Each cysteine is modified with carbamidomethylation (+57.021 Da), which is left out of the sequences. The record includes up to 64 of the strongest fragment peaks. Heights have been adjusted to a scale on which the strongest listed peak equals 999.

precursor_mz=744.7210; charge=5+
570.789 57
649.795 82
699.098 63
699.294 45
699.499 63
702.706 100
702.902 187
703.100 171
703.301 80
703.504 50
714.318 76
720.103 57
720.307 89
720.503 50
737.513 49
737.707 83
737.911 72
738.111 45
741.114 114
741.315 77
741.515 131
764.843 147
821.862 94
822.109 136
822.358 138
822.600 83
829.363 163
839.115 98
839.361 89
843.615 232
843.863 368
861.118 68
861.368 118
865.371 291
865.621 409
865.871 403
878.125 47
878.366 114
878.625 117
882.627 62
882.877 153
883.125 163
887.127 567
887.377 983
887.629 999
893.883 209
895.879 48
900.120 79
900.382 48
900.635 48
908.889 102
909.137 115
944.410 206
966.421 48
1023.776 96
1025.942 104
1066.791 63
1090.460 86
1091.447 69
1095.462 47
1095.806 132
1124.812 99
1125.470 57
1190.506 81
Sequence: SSSSSSQSSHSYKAEEYTEETEEREESTTGFDK
Reliability: very likely
Mods: none | Elemental formula: C151H227N41O69 | Theoretical neutral mass: 3718.5514 Da | Matched intensity: 18% | Protein: Thyroid hormone receptor-associated protein 3 (THRAP3, Q9Y2W1) | Position in protein: 779-811 | Protein's organism: Homo sapiens | Residues whose order the peaks leave open: S6-Q7, S8-K13, A14-E15, E23-K33
Fragment annotation:
649.795 → y11²⁺
714.318 → y12²⁺
764.843 → y13²⁺
829.363 → y14²⁺
893.883 → y15²⁺
944.410 → y16²⁺
1025.942 → y17²⁺
1090.460 → y18²⁺
1190.506 → y20²⁺
1023.776 → y26³⁺
1095.462 → y28³⁺
741.114 → prec-H2O⁵⁺
741.315 → prec-NH3⁵⁺
741.515 → prec-NH3⁵⁺+i
1095.806 → y28³⁺+i

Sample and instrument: The sample was prepared from Homo sapiens. Sample details: strain: HEK293T; material: cells. The peptides result from digestion with trypsin. Dissociation method: HCD.